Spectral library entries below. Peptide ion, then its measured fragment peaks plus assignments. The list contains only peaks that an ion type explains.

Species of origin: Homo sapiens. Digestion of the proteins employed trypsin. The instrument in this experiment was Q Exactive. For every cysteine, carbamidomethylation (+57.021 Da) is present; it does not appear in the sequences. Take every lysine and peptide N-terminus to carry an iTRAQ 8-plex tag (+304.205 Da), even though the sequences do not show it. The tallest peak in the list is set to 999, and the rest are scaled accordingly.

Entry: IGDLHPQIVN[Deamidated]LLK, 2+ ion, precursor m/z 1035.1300
1) 110.07 631 imm. H
2) 305.21 263 cleaved tag
3) 339.20 160 int PQI
4) 390.30 51 a1
5) 418.29 476 b1
6) 451.32 502 y1
7) 475.32 60 b2
8) 533.30 138 b7^2+
9) 564.40 93 y2
10) 589.84 47 b8^2+
11) 590.34 999 b3
12) 675.43 54 a4
13) 677.48 119 y3
14) 696.89 164 b10^2+
15) 703.43 352 b4
16) 812.49 321 a5
17) 840.48 365 b5
18) 1229.77 209 y8
Probability: 90%

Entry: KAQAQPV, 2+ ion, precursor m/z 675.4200
1) 101.07 138 imm. Q
2) 215.14 999 y2
3) 305.21 213 cleaved tag
4) 325.19 124 y3-18
5) 504.32 546 b4^2+
6) 568.35 738 b5^2+
7) 737.51 199 b1
8) 808.54 74 b2
9) 936.61 100 b3
10) 1007.64 104 b4
11) 1135.71 128 b5
Probability: 90%

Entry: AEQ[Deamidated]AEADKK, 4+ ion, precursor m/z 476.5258
1) 102.06 729 imm. E
2) 305.21 472 cleaved tag
3) 348.25 102 a1
4) 376.25 906 b1
5) 442.31 261 y2^2+
6) 451.31 733 y1
7) 499.82 172 y3^2+
8) 505.29 999 b2
9) 535.34 227 y4^2+
10) 599.86 71 y5^2+
11) 606.33 112 a3
12) 634.33 744 b3
13) 705.37 220 b4
14) 834.41 74 b5
Probability: 99%

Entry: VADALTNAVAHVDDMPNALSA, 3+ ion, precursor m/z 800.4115
1) 104.05 146 imm. M
2) 110.07 999 imm. H
3) 177.09 130 y2
4) 283.14 236 int PNA
5) 305.21 285 cleaved tag
6) 404.28 359 b1
7) 467.19 136 int HVDD
8) 475.32 111 b2
9) 590.34 338 b3
10) 661.38 308 b4
11) 684.38 135 b11^2+
12) 774.46 134 b5
13) 791.43 100 b13^2+
14) 848.94 757 b14^2+
15) 914.46 279 b15^2+
16) 1060.59 207 b8
17) 1159.66 117 b9
18) 1230.70 206 b10
Probability: 99%